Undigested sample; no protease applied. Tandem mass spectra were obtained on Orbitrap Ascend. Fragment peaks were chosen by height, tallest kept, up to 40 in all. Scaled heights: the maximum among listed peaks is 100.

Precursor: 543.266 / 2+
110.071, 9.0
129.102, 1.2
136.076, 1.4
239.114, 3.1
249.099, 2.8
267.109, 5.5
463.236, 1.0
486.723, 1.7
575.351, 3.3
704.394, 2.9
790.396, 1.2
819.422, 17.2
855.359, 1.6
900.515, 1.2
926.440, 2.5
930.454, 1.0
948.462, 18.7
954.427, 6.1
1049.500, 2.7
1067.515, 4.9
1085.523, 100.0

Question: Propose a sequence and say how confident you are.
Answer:
- HEDESRTVL [99%]

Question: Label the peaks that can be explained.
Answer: 110.07 imm(H), 239.11 a2, 249.10 b2-H2O, 267.11 b2, 575.35 y5, 704.39 y6, 819.42 y7, 855.36 b7, 930.45 y8-H2O, 948.46 y8, 954.43 b8, 1085.52 p

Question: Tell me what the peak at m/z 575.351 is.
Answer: The ion at m/z 575.351 is y5, corresponding to the last 5 residues (SRTVL), charge 1+.

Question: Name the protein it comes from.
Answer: Megakaryocyte and platelet inhibitory receptor G6b (MPIG6B, O95866), residues 112 to 120.